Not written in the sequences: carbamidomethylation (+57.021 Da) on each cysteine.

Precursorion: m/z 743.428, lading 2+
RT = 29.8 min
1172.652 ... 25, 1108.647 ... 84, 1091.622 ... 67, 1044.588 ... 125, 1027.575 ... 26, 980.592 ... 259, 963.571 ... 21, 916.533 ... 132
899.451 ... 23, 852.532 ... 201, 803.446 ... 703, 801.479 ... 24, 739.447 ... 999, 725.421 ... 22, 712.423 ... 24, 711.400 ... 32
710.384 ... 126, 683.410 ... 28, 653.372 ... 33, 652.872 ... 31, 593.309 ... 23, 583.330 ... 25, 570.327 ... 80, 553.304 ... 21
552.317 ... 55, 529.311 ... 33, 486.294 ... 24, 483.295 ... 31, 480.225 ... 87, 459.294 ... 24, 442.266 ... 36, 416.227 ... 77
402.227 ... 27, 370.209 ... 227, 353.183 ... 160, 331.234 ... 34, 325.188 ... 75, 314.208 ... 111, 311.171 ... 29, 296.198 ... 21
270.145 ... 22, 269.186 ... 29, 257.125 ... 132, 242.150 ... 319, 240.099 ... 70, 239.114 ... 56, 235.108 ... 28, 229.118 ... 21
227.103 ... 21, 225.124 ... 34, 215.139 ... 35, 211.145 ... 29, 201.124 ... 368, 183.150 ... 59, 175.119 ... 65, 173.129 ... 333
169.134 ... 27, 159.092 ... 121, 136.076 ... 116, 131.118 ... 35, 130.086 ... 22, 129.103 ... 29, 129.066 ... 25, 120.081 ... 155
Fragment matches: 739.447 [y7-CH4SO]; 803.446 [y7]; 201.124 [b2]; 173.129 [a2]; 980.592 [y9-CH4SO]; 370.209 [internal LQQ]; 852.532 [y8-CH4SO]; 916.533 [y8]; 1044.588 [y9]; 314.208 [b3]; 480.225 [y4]; 1108.647 [y10-CH4SO]; 570.327 [b5]; 416.227 [y4-CH4SO]; 175.119 [y1]; 552.317 [b5-H2O]; 442.266 [b4]; 529.311 [y5-CH4SO]; 483.295 [internal ILQQ]; 683.410 [b6]; 402.227 [y7++]; 1172.652 [y10]; 593.309 [y5]; 553.304 [b5-NH3]; 296.198 [b3-H2O]
Leading candidate: SILQQLPLLSAM[Oxidation]R, probability 99%
Molecular formula: C65H116N18O19S
Theoretical neutral mass: 1484.8385 Da
Intensity explained: 66%
Backbone bonds with an ion: 8 of 12
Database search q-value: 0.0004

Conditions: Source species: Homo sapiens. Recorded for this sample: material: sputum. Enzymatic digestion was performed using trypsin. Instrument = Q Exactive HF.